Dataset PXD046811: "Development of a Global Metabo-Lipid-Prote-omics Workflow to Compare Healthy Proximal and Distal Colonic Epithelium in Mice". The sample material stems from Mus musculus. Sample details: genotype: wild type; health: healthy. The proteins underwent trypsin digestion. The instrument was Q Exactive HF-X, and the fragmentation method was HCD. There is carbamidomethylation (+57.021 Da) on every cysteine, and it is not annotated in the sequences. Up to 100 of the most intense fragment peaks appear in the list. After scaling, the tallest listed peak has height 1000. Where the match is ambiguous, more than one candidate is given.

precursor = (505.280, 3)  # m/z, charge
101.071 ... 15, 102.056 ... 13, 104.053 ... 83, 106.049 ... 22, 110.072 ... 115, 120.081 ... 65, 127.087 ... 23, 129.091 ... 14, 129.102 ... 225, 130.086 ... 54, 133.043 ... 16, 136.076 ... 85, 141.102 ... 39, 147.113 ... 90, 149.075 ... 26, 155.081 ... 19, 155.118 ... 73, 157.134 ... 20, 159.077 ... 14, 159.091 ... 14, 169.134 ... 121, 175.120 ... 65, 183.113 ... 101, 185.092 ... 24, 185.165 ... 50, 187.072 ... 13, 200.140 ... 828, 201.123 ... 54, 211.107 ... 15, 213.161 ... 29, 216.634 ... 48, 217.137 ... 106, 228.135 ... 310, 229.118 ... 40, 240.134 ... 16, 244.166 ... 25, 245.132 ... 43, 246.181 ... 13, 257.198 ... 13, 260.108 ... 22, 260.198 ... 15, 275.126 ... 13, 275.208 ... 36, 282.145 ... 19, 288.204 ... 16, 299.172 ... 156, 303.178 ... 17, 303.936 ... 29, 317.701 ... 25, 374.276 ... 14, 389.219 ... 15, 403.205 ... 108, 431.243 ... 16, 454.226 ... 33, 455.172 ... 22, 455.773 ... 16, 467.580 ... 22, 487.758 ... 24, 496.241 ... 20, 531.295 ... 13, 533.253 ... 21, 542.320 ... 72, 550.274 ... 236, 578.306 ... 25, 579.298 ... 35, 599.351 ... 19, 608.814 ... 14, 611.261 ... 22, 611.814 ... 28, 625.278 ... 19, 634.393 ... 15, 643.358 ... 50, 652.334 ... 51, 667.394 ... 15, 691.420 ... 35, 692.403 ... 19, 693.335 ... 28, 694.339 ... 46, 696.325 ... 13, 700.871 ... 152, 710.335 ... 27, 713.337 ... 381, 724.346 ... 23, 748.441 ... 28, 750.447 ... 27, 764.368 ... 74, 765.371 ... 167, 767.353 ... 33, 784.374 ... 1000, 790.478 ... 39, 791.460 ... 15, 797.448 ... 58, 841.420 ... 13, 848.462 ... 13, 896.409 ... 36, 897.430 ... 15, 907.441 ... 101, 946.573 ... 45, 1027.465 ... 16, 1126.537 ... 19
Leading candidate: IDAMHGVVGPYVKK
Conf.: near certain
Modifications: none; Formula: C69H112N18O18S; Share of listed intensity explained: 22%; Bond coverage: 11 of 13; Source protein: Phosphoglucomutase-1 (Pgm1, Q9D0F9); Position in protein: 222-235; Measured neutral mass: 1512.818 Da
Peak annotations: 104.053: M immonium; 110.072: H immonium; 129.102: y1-H2O+; 130.086: y1-NH3+; 136.076: Y immonium; 147.113: y1+; 201.123: a2+; 211.107: b2-H2O+; 229.118: b2+; 257.198: y2-H2O+; 275.208: y2+; 282.145: b3-H2O+; 317.701: y5++; 374.276: y3+; 403.205: b8-H2O++; 467.580: y13+++; 542.320: y10++; 625.278: b6+; 634.393: y5+; 643.358: y12++; 691.420: y6+; 700.871: y13++; 724.346: b7+; 790.478: y7+; 946.573: y9+
Apparently also in the isolation window: LMADFQAGR (2+), giving 175.120: y1+; 245.132: b2+; 303.178: y3+; 578.306: y5+; 693.335: y6+; 764.368: y7+